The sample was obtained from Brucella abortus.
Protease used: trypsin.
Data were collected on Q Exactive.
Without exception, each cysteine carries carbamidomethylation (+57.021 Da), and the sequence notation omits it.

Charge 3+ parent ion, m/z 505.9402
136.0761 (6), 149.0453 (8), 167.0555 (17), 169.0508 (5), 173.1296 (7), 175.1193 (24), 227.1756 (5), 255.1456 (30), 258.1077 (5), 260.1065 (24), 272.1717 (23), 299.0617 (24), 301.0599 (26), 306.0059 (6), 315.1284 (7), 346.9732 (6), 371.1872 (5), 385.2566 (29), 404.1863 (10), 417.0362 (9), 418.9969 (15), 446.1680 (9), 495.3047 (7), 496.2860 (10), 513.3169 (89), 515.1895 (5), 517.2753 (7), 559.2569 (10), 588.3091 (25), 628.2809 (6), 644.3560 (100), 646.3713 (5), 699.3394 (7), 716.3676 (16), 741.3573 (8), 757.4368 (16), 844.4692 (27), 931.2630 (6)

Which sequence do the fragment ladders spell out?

Since the precursor at m/z 505.9402 has charge 3+, its neutral mass is 1514.799 Da.

y series, read from the C-terminus, beginning at water plus a proton (19.018):
y1 175.1193: +156.1015 = R
y2 272.1717: +97.0524 = P
y3 385.2566: +113.0849 = L/I
y4 513.3169: +128.0603 = Q
y5 644.3560: +131.0391 = M
y6 757.4368: +113.0808 = L/I
y7 844.4692: +87.0324 = S
From the end of the y ladder to the whole peptide (MH+): 671.34 = an unread stretch

Reading the b ions from the N-terminus, with a proton (1.007) as the start:
b2 260.1065: +259.0992 = possibly C(+57.02) + V, or M + Q (order not shown)
b(n) 446.1680: +186.0615 = possibly W, or A + D, or E + G (order not shown)
b(n) 559.2569: +113.0889 = L/I

From b 559.2569, y 844.4692 and the neutral mass: 113.09 = L/I

These singly charged ions give only part of the sequence: (259.0992 Da)(186.0615 Da)LLSLMQLPR. Mass does not tell L from I, so L stands for either.

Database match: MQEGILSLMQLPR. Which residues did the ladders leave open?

Gap 259.0992 -> MQ (259.099)
Gap 186.0615 -> EG (186.064)
Total: 1514.795 Da calculated, 1514.799 Da from the precursor.

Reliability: confident
Ion assignments:
175.1193  y1
227.1756  int(IL)
255.1456  y2-NH3
258.1077  int(QE)
260.1065  b2
272.1717  y2
315.1284  int(QEG)
385.2566  y3
446.1680  b4
495.3047  y4-H2O
496.2860  y4-NH3
513.3169  y4
559.2569  b5
644.3560  y5
741.3573  b7-H2O
757.4368  y6
844.4692  y7
Apparently also in the isolation window: AQLVYLLQALNDR (3+), giving y3 404.1863, y4 517.2753, y5 588.3091, y6 716.3676